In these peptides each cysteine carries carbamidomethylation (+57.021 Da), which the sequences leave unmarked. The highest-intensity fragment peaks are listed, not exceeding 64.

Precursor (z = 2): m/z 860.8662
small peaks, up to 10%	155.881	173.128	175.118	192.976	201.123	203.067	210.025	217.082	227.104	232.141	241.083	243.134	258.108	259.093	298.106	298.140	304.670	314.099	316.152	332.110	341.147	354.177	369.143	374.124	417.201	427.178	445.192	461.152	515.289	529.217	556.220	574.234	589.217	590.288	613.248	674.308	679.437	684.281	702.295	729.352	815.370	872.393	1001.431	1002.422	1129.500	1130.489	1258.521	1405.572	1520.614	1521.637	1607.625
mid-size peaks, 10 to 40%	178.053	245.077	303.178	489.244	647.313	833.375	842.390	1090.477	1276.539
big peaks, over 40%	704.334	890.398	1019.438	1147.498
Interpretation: LSDEEGAEGEGGTGEAGR - 99%
Chemical formula: C66H105N21O33 | Calculated monoisotopic mass: 1719.7184 Da | Precursor mass error: -0.3 ppm | Share of listed intensity explained: 84% | Bond coverage: 16 of 17 | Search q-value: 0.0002 | Organism: Mus musculus | Observed mass: 1719.718 Da
Ion assignments:
- a2, 173.13
- y1, 175.12
- b2, 201.12
- int. SD, 203.07
- int. DE-CO, 217.08
- y2, 232.14
- int. EE-H2O, 241.08
- int. DE, 245.08
- int. EGA, 258.11
- int. EE, 259.09
- b3-H2O, 298.14
- y3, 303.18
- int. SDE-H2O, 314.10
- b3, 316.15
- int. SDE, 332.11
- a4, 417.20
- b4-H2O, 427.18
- b4, 445.19
- int. SDEE, 461.15
- y5, 489.24
- b5-H2O, 556.22
- b5, 574.23
- y6, 590.29
- b6-H2O, 613.25
- y7, 647.31
- b7-H2O, 684.28
- b7, 702.30
- y8, 704.33
- y9-H2O, 815.37
- y9, 833.38
- y10-H2O, 872.39
- y10, 890.40
- y11-H2O, 1001.43
- y11-NH3, 1002.42
- y11, 1019.44
- y12, 1090.48
- y13, 1147.50
- y14-H2O, 1258.52
- y14, 1276.54
- y15, 1405.57
- y16, 1520.61
- y17, 1607.63

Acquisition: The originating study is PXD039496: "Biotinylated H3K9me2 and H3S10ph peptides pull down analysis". The sample was prepared from Mus musculus. Sample conditions: strain: EGFP-SSC cell line; material: spermatogonial stem cell lysate; treatment: H3K9me2 peptide bait; time: 48 h differentiation co-culture; extract: biotin-streptavidin peptide pull-down, on-bead digest. The digestion used trypsin. Measurements were performed with Orbitrap Fusion Lumos as the instrument. Fragment peaks have been charge-reduced to 1+ wherever their charge could be determined.